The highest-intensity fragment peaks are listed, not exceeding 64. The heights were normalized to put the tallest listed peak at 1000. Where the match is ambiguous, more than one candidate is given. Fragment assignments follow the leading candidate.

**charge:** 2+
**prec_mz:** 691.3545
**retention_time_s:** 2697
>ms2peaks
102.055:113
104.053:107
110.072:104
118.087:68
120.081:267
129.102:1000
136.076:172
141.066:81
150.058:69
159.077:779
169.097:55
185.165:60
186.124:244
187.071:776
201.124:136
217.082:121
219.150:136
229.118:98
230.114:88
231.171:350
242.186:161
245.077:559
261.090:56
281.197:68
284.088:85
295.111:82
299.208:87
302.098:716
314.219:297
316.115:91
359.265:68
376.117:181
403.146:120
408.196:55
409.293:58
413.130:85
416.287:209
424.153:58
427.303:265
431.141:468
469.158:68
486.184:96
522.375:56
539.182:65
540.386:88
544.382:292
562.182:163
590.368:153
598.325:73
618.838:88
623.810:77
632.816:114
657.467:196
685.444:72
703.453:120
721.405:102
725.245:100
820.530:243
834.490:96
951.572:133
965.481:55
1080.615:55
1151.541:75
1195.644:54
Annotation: y1 at 118.087, y2 at 231.171, y3 at 359.265, y4 at 416.287, y5 at 544.382, y6 at 657.467, y7 at 820.530, y8 at 951.572, y9 at 1080.615, y10 at 1195.644, y10 2+ at 598.325, b2 at 187.071, b3 at 302.098, b4 at 431.141, b5 at 562.182, b6 at 725.245, b10 at 1151.541, b11 2+ at 632.816, b3-H2O at 284.088, b4-H2O at 413.130, b11-H2O 2+ at 623.810, a2 at 159.077, a4 at 403.146, internal-KG at 186.124, internal-DE-CO at 217.082, internal-LK at 242.186, internal-DE at 245.077, internal-EM at 261.090, internal-MY at 295.111, internal-LKG at 299.208, internal-KGK at 314.219, internal-ADE at 316.115, internal-DEM at 376.117, internal-MYL at 408.196, internal-EMY at 424.153, internal-LKGK at 427.303, internal-DEMY at 539.182, immonium E at 102.055, immonium M at 104.053, immonium Y at 136.076
Rank 1: DADEMYLKGKLV [99%]
Theoretical neutral mass: 1380.6959 Da; Error: -1.1 ppm; Explained intensity: 71%; Bonds covered: 10 of 11; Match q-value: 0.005; Stretches of unproven order: D1-A2

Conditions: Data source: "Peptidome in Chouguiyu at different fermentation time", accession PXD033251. Material from Siniperca chuatsi was analysed. The sample: material: fermented fish (Chouguiyu); treatment: spontaneous fermentation; time: 8 days fermentation; extract: peptide extract (0.01 M HCl, ethanol deproteinised). The samples were not digested with a protease. Fragmentation: HCD; instrument: Q Exactive HF.